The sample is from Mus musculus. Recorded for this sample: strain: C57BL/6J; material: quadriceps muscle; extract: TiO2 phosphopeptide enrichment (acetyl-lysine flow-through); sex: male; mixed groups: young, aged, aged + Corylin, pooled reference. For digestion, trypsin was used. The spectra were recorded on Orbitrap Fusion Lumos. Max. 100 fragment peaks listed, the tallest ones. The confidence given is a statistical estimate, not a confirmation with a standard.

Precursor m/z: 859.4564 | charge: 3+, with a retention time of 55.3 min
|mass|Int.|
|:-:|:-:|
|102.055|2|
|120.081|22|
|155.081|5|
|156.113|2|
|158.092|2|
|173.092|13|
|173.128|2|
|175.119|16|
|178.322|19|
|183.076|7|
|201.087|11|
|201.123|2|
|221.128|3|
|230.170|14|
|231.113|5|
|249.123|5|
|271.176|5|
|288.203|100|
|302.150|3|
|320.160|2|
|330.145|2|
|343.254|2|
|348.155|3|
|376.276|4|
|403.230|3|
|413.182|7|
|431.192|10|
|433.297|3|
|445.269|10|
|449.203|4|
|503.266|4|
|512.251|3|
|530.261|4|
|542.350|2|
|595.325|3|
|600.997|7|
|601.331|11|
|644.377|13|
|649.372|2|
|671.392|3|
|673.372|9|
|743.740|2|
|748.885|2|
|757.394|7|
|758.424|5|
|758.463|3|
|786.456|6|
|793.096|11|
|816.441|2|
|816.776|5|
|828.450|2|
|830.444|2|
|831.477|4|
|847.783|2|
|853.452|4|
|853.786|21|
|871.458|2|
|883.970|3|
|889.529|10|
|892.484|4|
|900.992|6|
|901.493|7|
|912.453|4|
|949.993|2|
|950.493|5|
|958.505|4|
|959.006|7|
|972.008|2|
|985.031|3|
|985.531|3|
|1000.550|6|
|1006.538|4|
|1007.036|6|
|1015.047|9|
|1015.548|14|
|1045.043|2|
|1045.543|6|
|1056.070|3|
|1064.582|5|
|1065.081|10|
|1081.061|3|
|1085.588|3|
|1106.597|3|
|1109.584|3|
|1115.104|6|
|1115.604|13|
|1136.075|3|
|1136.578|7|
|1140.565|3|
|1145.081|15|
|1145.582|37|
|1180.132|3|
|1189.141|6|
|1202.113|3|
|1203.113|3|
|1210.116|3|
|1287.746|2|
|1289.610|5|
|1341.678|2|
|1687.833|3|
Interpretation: EAFTVIDQNRDGIIDK[+229.1629]EDLR
ID confidence: very high
Formula: C108[13C]4H183N30[15N]O38
Monoisotopic mass: 2575.3445 Da
Error: +1.1 ppm
Share of listed intensity explained: 72%
Backbone bonds with an ion: 12 of 19
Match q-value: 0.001
Fragment assignments: 102.055 a1, 120.081 immonium F, 158.092 y1-NH3, 173.092 a2, 173.128 int. TV-CO, 175.119 y1, 183.076 b2-H2O, 201.087 b2, 201.123 int. TV, 221.128 int. FT-CO, 230.170 whole tag, 231.113 int. FT-H2O, 249.123 int. FT, 271.176 y2-NH3, 288.203 y2, 320.160 a3, 330.145 b3-H2O, 348.155 b3, 403.230 y3, 431.192 b4-H2O, 445.269 y5²⁺, 449.203 b4, 530.261 b5-H2O, 644.377 y9²⁺, 743.740 y17³⁺, 816.441 y19³⁺, 816.776 y19³⁺ 13C, 828.450 y12-NH3²⁺, 853.452 p-H2O³⁺, 853.786 p-NH3³⁺, 889.529 y5, 892.484 y13-NH3²⁺, 900.992 y13²⁺, 901.493 y13²⁺ 13C, 949.993 y14-NH3²⁺, 950.493 y14-NH3²⁺ 13C, 958.505 y14²⁺, 959.006 y14²⁺ 13C, 1006.538 y15-NH3²⁺, 1007.036 y15-NH3²⁺ 13C, 1015.047 y15²⁺, 1015.548 y15²⁺ 13C, 1056.070 y16-NH3²⁺, 1064.582 y16²⁺, 1065.081 y16²⁺ 13C, 1106.597 y17-NH3²⁺, 1115.104 y17²⁺, 1115.604 y17²⁺ 13C, 1136.075 b18-H2O²⁺, 1136.578 b18-H2O²⁺ 13C, 1145.081 b18²⁺, 1145.582 b18²⁺ 13C, 1180.132 y18-NH3²⁺, 1287.746 y9, 1289.610 b11, 1687.833 b15